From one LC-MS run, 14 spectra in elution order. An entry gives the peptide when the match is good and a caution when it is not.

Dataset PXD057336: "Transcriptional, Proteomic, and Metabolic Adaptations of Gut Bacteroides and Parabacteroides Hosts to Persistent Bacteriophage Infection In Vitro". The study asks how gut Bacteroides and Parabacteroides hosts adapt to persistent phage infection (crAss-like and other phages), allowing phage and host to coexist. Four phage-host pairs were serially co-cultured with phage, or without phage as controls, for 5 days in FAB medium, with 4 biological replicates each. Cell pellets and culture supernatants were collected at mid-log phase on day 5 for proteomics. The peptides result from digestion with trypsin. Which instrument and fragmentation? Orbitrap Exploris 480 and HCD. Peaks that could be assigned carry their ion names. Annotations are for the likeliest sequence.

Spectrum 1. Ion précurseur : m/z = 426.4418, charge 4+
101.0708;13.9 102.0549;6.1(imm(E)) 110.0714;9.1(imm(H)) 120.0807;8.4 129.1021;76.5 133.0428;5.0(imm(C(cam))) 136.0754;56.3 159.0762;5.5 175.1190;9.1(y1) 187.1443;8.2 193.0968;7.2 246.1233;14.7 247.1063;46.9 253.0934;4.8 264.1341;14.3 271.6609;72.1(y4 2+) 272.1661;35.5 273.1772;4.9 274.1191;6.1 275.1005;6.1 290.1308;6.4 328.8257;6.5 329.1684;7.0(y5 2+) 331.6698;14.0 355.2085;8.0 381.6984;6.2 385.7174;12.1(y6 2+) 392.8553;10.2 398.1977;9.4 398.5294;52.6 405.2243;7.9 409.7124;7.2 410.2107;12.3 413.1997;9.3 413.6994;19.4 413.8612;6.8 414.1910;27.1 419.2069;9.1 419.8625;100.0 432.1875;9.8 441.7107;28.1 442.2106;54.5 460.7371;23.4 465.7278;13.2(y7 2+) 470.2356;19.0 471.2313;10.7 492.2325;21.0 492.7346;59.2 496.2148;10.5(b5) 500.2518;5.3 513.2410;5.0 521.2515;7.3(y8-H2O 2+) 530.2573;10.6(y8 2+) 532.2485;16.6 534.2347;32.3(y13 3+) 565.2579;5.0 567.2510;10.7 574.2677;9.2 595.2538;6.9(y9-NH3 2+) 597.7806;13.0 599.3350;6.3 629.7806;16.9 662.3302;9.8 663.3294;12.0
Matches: {"TDHAAM[Oxidation]EC[Carbamidomethyl]IDPNRR via the M+1 peak": "98%"}
Modified residues: oxidation on M6 and carbamidomethylation on C8 | From protein: Urocanate hydratase (hutU, A0A414L0K9) | Position in protein: 457-470

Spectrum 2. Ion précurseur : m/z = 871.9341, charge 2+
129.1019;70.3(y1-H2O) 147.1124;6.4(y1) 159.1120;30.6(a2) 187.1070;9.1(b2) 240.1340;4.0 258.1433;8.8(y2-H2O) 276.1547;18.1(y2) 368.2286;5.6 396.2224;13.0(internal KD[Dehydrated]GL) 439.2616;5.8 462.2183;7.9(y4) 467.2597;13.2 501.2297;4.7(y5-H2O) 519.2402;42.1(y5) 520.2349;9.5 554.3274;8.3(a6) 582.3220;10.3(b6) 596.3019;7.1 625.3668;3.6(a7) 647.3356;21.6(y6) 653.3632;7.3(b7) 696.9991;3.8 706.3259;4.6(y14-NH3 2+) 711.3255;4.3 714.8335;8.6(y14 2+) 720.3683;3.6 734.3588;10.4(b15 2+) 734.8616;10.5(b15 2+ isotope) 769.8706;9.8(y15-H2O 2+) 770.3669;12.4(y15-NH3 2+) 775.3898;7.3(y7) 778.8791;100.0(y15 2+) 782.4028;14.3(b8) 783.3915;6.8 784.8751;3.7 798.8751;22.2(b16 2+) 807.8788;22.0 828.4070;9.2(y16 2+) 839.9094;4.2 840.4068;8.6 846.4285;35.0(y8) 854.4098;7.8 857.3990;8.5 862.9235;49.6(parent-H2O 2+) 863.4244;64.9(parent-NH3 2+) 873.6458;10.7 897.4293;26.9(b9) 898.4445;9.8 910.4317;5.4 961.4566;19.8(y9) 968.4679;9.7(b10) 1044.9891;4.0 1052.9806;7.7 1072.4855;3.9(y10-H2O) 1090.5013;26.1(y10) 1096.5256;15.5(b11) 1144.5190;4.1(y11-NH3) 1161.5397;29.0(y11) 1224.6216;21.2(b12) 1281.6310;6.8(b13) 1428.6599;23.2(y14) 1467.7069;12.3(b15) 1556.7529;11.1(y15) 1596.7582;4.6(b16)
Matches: {"SVKD[Dehydrated]GLAEDAQKGGEEK": "85%"}
Modified residues: dehydration on D4 | Mass error: +3.1 ppm | From protein: Ribosome-recycling factor (frr, A0A6N2VAX6) | Position in protein: 144-160

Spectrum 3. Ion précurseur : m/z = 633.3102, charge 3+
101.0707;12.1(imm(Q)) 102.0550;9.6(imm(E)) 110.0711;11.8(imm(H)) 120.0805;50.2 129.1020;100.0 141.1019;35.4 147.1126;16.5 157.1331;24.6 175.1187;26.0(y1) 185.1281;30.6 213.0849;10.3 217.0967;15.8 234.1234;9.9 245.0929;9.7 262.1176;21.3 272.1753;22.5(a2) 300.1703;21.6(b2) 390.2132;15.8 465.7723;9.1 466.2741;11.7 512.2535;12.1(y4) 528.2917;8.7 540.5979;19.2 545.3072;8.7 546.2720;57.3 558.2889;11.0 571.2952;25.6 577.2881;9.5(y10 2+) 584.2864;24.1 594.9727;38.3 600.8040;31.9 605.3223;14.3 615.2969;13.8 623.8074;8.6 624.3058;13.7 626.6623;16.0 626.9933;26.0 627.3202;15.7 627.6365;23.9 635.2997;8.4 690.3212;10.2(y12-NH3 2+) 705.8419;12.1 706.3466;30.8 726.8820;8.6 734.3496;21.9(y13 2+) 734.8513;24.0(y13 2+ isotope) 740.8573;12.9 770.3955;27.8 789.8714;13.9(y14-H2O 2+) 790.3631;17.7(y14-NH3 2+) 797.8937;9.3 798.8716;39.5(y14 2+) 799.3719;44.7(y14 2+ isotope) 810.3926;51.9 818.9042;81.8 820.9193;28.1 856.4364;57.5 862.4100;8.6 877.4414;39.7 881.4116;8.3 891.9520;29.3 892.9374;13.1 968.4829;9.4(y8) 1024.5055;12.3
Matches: {"LWEAQDNAAEQKHAER via the M+2 peak": "80%"}

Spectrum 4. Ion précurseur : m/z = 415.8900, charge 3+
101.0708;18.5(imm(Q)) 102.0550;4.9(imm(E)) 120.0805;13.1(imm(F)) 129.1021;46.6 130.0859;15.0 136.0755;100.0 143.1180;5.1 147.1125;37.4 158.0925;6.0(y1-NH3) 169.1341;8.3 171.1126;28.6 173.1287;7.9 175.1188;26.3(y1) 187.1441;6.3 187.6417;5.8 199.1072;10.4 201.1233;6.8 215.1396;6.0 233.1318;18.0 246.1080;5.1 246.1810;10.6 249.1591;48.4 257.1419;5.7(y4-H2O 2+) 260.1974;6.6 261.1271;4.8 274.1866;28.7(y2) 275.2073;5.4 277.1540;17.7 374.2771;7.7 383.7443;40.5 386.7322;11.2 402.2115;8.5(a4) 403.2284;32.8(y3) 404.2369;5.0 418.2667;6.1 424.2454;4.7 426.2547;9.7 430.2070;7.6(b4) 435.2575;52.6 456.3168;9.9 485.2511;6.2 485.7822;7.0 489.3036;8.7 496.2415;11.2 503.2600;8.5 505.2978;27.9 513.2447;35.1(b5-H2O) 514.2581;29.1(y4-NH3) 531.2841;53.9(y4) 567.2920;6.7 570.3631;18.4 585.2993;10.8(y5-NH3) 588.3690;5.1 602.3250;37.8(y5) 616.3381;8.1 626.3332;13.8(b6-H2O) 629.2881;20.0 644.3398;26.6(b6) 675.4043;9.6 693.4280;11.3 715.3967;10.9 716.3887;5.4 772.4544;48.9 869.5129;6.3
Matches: {"KD[Dehydrated]GFTLAQEVR": "60%", "KDGFT[Dehydrated]LAQEVR": "30%"}
These differ only in where the modification sits.

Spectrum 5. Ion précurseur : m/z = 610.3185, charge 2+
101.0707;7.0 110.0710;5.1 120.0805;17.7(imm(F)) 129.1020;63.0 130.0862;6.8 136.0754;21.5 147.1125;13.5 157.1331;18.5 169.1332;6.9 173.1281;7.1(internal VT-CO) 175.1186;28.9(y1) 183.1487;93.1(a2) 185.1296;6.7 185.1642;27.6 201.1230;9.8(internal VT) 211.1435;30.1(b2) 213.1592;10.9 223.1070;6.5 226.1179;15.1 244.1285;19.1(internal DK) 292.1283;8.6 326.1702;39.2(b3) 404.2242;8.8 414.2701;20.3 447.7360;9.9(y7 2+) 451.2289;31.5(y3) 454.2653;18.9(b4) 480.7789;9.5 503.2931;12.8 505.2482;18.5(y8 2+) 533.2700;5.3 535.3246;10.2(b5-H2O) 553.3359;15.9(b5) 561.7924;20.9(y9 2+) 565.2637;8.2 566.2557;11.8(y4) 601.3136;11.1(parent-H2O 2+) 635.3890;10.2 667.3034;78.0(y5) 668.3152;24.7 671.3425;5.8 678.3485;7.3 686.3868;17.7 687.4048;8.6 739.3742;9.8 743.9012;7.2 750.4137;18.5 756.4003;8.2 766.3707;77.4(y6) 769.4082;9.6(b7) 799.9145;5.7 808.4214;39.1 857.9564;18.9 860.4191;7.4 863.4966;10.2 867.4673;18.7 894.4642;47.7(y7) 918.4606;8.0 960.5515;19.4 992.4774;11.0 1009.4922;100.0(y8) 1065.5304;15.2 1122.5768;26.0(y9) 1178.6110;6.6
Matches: {"PLDKVTDFER": "99%"}
Modified residues: none | Mass error: -1.6 ppm | From protein: ATP synthase subunit alpha (atpA, A0A6N2U709) | Position in protein: 475-484

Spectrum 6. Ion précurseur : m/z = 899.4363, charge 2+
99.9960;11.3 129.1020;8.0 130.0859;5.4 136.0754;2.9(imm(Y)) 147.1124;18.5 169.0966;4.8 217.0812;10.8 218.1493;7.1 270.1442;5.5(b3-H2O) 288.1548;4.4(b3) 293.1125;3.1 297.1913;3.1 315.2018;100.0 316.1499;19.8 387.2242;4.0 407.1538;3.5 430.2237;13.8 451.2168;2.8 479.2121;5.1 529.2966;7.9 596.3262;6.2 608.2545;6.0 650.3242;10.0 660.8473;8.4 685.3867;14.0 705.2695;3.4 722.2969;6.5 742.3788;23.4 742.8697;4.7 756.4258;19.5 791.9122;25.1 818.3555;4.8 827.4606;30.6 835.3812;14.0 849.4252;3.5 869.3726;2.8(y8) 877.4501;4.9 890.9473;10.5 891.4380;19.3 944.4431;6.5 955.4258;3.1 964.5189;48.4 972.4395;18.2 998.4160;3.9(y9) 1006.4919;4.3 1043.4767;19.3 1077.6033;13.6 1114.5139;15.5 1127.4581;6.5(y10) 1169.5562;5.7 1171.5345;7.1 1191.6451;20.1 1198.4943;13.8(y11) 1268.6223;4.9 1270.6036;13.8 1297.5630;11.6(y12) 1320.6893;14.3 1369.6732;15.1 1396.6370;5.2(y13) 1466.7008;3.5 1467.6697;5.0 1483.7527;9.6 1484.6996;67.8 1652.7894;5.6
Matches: {"ISSIVVAEENYGEGSSR via the M+1 peak": "90%"}
Modified residues: none

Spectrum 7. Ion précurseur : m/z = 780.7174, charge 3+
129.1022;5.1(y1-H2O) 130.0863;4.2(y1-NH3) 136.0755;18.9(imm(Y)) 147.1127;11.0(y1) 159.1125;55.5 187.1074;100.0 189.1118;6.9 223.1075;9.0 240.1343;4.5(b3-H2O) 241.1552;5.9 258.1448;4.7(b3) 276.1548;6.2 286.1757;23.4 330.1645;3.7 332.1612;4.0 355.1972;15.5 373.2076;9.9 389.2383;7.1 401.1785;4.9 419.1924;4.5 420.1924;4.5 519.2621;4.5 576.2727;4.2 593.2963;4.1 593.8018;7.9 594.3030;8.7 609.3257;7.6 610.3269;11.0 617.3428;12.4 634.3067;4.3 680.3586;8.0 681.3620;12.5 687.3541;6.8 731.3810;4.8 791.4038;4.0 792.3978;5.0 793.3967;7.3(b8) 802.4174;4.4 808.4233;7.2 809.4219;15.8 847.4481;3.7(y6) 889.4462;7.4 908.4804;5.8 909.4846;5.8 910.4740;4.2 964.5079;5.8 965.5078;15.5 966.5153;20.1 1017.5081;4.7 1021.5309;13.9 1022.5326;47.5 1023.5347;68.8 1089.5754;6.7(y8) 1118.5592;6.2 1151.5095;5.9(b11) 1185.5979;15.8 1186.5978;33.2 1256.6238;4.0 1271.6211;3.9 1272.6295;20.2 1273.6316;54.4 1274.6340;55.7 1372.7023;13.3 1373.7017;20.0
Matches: {"GTVVHGQNDENVLEYHLWTK via the M+1 peak": "80%"}

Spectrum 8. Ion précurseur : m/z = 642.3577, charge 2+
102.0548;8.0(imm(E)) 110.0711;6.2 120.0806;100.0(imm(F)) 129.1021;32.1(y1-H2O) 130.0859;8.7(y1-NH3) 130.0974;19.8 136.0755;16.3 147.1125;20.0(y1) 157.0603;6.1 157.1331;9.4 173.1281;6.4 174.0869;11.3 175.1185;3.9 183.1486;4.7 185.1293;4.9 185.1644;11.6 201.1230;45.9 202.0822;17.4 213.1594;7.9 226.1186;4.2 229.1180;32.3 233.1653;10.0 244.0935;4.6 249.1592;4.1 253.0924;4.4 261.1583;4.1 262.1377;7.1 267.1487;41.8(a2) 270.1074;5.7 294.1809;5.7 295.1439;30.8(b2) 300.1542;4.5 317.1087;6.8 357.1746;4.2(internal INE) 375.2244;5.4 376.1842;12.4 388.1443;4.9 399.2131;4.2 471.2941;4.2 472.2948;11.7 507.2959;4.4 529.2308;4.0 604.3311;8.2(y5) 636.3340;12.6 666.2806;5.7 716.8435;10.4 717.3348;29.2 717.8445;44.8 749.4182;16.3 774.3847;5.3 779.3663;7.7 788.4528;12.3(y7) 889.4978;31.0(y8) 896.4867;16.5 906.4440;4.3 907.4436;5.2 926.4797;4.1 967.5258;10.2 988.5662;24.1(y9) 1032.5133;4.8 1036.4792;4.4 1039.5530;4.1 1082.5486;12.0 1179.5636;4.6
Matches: {"FFVTAINETLK via the M+1 peak": "99%"}
Modified residues: none

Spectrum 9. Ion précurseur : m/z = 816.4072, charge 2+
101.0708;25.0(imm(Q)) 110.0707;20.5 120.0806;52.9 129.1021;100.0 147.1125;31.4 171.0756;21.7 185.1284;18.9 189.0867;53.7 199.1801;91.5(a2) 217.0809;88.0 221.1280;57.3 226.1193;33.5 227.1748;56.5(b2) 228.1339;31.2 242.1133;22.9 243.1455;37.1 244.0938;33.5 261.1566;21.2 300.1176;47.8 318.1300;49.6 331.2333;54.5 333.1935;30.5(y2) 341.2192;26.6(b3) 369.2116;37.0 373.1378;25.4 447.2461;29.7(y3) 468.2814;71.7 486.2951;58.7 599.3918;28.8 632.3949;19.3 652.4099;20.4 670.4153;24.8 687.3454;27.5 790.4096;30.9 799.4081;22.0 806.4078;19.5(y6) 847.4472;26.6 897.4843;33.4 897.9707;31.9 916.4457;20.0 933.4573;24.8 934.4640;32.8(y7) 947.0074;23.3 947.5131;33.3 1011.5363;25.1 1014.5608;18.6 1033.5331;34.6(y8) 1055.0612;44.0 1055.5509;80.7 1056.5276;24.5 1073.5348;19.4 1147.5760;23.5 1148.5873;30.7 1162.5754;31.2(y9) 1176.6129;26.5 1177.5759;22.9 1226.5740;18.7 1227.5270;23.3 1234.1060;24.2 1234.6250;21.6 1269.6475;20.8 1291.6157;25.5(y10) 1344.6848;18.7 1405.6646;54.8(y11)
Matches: {"ILNEEVQN[Deamidated]MINKW": "75%"}

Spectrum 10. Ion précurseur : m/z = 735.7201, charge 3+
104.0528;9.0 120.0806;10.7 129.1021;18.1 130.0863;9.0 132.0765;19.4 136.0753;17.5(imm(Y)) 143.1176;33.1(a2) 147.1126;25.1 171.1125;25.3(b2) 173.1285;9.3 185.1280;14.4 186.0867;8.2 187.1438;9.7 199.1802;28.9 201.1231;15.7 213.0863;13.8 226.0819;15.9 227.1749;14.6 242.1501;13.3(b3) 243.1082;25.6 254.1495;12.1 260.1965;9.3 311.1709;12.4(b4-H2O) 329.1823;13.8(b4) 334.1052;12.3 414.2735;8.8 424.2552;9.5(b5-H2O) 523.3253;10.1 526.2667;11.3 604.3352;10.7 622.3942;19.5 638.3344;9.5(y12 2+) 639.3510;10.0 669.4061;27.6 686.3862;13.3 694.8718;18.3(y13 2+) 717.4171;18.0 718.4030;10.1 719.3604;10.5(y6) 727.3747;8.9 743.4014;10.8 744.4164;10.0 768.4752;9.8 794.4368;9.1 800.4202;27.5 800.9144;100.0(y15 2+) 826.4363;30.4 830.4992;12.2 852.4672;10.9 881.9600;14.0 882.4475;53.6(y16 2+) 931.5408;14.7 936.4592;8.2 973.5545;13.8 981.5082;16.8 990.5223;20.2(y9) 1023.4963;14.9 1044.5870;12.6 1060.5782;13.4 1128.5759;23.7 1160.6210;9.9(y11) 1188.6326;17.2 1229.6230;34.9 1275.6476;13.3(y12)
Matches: {"GIASLYPDIN[Deamidated]GLSALKEEASR": "98%"}
Modified residues: deamidation on N10 | Mass error: +2.7 ppm | From protein: Pyridoxal phosphate-dependent aminotransferase (DWX27_00365, A0A415AQK8) | Position in protein: 73-93

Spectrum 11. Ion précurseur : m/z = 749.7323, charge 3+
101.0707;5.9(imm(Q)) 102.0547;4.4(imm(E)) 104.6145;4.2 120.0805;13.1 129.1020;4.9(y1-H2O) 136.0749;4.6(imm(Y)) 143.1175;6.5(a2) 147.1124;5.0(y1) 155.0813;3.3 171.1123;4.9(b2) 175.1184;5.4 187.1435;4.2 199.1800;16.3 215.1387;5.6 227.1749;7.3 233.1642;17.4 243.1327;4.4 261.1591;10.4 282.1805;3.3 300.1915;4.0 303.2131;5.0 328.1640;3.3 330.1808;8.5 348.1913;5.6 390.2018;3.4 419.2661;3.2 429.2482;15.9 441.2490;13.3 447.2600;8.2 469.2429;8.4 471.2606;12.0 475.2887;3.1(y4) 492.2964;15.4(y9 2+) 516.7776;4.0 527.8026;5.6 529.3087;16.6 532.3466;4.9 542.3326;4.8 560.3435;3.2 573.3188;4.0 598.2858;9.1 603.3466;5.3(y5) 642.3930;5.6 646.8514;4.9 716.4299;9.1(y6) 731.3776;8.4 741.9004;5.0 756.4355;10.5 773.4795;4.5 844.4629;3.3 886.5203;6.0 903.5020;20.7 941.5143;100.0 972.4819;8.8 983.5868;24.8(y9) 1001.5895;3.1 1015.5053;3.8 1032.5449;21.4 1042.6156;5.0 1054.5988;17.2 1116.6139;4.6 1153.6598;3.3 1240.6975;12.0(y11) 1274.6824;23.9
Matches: {"GLSSLTN[Deamidated]GYLEQPGIIQSQLK": "80%"}

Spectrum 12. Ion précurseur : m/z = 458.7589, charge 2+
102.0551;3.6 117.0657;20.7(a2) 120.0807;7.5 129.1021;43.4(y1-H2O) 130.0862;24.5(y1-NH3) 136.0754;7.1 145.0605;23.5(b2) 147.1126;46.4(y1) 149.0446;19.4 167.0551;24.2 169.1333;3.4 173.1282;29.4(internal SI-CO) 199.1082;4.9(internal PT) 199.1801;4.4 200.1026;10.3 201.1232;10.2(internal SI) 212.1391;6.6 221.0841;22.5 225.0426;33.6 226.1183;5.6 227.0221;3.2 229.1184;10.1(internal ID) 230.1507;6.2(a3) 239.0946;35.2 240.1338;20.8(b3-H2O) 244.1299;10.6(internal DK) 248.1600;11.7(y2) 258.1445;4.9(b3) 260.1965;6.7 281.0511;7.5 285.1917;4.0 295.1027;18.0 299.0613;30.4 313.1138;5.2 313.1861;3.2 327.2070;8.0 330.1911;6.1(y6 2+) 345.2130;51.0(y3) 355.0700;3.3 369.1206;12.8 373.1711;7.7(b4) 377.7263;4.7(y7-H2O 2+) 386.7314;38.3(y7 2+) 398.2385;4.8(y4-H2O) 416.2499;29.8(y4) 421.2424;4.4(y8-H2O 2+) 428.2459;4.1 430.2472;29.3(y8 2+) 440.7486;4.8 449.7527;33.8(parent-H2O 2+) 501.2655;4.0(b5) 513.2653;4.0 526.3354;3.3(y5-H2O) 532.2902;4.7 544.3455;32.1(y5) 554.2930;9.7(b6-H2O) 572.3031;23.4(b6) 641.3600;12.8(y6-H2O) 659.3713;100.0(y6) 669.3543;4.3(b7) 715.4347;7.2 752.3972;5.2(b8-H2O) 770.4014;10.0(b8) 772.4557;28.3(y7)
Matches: {"GSIDKAPTK": "99%"}
Modified residues: none | Mass error: +0.8 ppm

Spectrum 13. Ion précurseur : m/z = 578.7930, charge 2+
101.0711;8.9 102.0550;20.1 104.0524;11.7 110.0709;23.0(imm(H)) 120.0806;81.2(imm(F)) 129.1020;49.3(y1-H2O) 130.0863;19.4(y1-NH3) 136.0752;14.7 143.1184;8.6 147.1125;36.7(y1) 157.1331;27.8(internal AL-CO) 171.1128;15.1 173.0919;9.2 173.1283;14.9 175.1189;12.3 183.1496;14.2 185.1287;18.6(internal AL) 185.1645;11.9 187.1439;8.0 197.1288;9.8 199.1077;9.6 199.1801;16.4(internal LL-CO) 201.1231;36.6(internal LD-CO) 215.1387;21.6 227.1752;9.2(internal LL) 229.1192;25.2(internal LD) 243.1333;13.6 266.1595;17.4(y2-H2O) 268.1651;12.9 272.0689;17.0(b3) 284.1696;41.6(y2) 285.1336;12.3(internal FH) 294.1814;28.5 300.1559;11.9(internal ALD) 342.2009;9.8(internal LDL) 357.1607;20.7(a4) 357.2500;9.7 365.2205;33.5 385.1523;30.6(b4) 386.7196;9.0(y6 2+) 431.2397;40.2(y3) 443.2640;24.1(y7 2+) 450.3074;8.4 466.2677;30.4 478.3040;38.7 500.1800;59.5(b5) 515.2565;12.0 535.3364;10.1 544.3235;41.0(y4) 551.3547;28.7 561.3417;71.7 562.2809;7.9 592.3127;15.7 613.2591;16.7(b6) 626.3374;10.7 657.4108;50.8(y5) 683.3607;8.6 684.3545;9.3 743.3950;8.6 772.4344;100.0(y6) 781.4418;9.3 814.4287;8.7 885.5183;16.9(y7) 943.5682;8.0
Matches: {"C[Pyro-carbamidomethyl]GALDLLFHK": "70%"}

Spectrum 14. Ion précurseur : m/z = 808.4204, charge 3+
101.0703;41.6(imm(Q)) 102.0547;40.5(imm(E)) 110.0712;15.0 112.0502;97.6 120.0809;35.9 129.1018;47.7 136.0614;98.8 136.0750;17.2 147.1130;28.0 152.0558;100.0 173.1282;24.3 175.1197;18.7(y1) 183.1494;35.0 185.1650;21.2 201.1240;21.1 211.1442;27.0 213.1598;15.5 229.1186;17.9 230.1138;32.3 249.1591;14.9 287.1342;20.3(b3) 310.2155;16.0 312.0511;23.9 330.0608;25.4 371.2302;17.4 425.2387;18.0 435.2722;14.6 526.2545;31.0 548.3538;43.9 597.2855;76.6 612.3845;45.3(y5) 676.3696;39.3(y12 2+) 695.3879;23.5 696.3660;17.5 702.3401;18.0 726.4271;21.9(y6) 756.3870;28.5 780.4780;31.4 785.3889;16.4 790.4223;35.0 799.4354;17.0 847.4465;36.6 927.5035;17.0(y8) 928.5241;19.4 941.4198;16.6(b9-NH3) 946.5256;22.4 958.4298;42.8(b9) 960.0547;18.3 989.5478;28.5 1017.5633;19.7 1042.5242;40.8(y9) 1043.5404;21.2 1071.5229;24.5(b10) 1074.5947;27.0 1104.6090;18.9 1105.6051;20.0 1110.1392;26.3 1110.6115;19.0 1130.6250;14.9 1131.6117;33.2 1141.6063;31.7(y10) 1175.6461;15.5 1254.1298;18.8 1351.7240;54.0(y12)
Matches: {"TGQPSMENLLPIVDNSNPLNIR via the M+1 peak": "90%"}
Modified residues: none